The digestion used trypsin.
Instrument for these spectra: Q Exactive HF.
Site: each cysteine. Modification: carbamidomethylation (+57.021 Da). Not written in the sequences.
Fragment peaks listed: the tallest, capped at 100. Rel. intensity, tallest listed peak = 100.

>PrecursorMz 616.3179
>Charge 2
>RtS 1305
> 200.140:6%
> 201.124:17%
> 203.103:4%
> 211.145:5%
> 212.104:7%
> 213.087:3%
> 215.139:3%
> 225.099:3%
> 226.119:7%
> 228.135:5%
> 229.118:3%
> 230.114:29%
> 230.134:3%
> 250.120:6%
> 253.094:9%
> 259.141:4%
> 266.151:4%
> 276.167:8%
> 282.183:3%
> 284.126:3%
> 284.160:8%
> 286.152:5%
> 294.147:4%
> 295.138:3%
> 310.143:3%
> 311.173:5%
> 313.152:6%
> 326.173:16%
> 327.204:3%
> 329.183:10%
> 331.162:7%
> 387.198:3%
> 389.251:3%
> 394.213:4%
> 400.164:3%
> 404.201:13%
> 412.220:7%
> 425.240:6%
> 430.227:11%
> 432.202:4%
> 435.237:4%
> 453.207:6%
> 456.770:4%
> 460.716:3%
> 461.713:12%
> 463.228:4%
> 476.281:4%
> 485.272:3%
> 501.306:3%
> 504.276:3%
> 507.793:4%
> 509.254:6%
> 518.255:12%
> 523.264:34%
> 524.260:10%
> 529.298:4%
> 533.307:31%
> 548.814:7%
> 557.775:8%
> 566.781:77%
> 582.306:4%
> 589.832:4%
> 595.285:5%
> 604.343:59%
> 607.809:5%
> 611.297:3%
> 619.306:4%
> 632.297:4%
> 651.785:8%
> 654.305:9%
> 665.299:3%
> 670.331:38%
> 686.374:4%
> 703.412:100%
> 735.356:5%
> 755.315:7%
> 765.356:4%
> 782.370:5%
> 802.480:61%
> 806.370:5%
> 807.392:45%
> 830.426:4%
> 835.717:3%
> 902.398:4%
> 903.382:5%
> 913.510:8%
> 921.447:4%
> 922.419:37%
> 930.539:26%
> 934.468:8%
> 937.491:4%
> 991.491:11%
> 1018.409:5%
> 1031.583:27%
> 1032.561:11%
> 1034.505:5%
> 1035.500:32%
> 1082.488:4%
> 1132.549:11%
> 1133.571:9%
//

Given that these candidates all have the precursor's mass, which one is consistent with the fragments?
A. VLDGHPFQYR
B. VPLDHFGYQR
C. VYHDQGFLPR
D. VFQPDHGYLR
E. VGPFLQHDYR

Best fit: B
Matched fragment ions of the b and y series: 2 for A, 11 for B, 2 for C, 2 for D and 3 for E.

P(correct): 99%
Fragment matches:
y4: 523.264
y5 +F: 670.331
y6 +H: 807.392
y6^2: 404.201
y7 +D: 922.419
y7^2: 461.713
y8 +L: 1035.500
y8^2: 518.255
y9 +P: 1132.549
y9^2: 566.781
b4: 425.240
y2-NH3: 286.152
y8-H2O^2: 509.254
y9-H2O^2: 557.775
int. PLD: 326.173
int. DHF: 400.164
int. PLDH: 463.228
Probable co-eluting peptide: VTTQVVAGSLTR/2 at m/z 616.36, with b2 201.124, y2 276.167, y3 389.251, y4 476.281, b5 529.298, y5 533.307, y6 604.343, y7 703.412, y8 802.480, y9 930.539, y10 1031.583